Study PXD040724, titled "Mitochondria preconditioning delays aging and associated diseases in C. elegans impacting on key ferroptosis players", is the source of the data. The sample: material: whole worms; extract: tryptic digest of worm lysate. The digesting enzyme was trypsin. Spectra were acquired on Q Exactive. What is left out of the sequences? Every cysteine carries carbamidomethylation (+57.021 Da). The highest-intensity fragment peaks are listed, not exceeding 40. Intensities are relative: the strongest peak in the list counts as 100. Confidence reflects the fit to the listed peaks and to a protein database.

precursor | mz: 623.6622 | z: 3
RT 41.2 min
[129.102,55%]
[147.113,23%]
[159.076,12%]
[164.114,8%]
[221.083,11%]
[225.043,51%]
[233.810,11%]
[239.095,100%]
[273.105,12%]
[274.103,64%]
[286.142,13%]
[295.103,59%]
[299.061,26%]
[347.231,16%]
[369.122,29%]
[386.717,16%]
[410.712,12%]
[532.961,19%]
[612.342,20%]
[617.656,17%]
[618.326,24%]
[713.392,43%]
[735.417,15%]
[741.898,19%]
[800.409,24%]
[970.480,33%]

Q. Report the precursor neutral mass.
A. Subtract 1.00728 from the m/z and multiply the result by 3: 1867.965 Da.

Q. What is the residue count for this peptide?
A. It has 17 residues.

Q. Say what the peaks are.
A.
  147.11 y1
  347.23 y3
  612.34 y5
  713.39 y6
  970.48 y8
  741.90 y13²⁺
  159.08 b2
  274.10 b3
  800.41 b8
  129.10 y1-H2O
  617.66 precursor-H2O³⁺
  286.14 int GDL

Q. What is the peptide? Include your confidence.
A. TGDLKEGVVEQTHQSLK (confidence 0.99)

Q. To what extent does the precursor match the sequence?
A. Calculated m/z: 623.6619; error: +0.4 ppm.

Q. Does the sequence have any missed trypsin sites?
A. 1 left uncut: after K5.

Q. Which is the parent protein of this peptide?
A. RutC family protein C23G10.2 (C23G10.2, Q10121), residues 78 to 94.